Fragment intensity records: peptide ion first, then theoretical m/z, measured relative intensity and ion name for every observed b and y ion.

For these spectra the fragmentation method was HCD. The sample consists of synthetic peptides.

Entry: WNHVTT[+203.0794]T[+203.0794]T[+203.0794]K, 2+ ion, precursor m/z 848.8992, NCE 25
301.130 <16> (b2+)
438.188 <100> (b3+)
537.257 <68> (b4+)
698.838 <28> (y7++)
1160.542 <25> (y5+)

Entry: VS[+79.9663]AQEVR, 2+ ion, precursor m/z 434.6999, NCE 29
175.119 <42> (y1+)
266.148 <20> (y4++)
267.074 <12> (b2+)
274.187 <89> (y2+)
403.230 <88> (y3+)
531.289 <100> (y4+)
602.326 <85> (y5+)
769.324 <36> (y6+)

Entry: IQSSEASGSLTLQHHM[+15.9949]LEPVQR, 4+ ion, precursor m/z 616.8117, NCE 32
175.119 <31> (y1+)
242.150 <73> (b2+)
250.153 <8> (y4++)
329.182 <12> (b3+)
499.299 <69> (y4+)
502.261 <15> (y12+++)
513.263 <15> (y8++)
539.956 <8> (y13+++)
568.966 <8> (y14+++)
581.793 <42> (y9++)
587.974 <8> (y15+++)
616.984 <27> (y16+++)
628.341 <19> (y5+)
640.663 <12> (y17+++)
645.822 <15> (y10++)
702.364 <42> (y11++)
741.425 <19> (y6+)
752.888 <100> (y12++)
760.347 <8> (b8+)
809.430 <42> (y13++)
852.946 <19> (y14++)
881.457 <69> (y15++)
888.461 <19> (y7+)
924.973 <77> (y16++)
960.491 <42> (y17++)
1025.013 <8> (y18++)
1025.520 <31> (y8+)
1162.579 <8> (y9+)

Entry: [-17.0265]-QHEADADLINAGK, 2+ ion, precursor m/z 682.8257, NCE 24
147.113 <5> (y1+)
204.134 <33> (y2+)
249.098 <100> (b2+)
275.171 <26> (y3+)
378.141 <99> (b3+)
389.214 <69> (y4+)
449.178 <69> (b4+)
488.722 <4> (b9++)
502.298 <28> (y5+)
545.744 <3> (b10++)
564.205 <76> (b5+)
581.262 <4> (b11++)
615.382 <34> (y6+)
627.310 <5> (y12++)
635.242 <34> (b6+)
730.409 <45> (y7+)
750.269 <47> (b7+)
801.446 <62> (y8+)
863.353 <42> (b8+)
916.473 <78> (y9+)
976.437 <32> (b9+)
987.511 <76> (y10+)
1090.480 <15> (b10+)
1116.553 <59> (y11+)
1161.517 <19> (b11+)
1218.539 <7> (b12+)

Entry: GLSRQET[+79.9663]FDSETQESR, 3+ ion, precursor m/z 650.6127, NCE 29
171.113 <16> (b2+)
175.119 <10> (y1+)
262.151 <28> (y2+)
310.654 <11> (y5++)
375.175 <4> (y6++)
391.194 <25> (y3+)
414.246 <5> (b4+)
418.691 <6> (y7++)
519.252 <40> (y4+)
542.305 <9> (b5+)
557.732 <3> (b9++)
620.300 <100> (y5+)
671.347 <22> (b6+)
749.342 <37> (y6+)
836.374 <61> (y7+)
890.363 <17> (y14++)
951.401 <41> (y8+)
1098.470 <5> (y9+)
1114.456 <7> (b9+)

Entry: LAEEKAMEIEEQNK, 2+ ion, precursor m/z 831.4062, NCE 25
147.113 <9> (y1+)
185.128 <17> (b2+)
261.156 <31> (y2+)
314.171 <19> (b3+)
389.214 <20> (y3+)
443.214 <41> (b4+)
518.257 <36> (y4+)
571.309 <28> (b5+)
610.303 <22> (y10++)
642.346 <47> (b6+)
647.299 <45> (y5+)
674.824 <46> (y11++)
701.332 <2> (b12++)
739.346 <57> (y12++)
758.353 <8> (b13++)
760.384 <37> (y6+)
773.386 <30> (b7+)
774.864 <27> (y13++)
889.426 <42> (y7+)
902.429 <30> (b8+)
1015.513 <37> (b9+)
1020.467 <58> (y8+)
1091.504 <100> (y9+)
1144.555 <31> (b10+)
1219.599 <24> (y10+)
1273.598 <14> (b11+)
1348.641 <12> (y11+)
1401.657 <9> (b12+)
1477.684 <2> (y12+)
1515.700 <5> (b13+)

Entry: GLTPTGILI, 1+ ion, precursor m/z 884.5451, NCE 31
171.113 <18> (b2+)
245.186 <26> (y2+)
470.261 <33> (b5+)
527.282 <75> (b6+)
640.366 <100> (b7+)
753.451 <20> (b8+)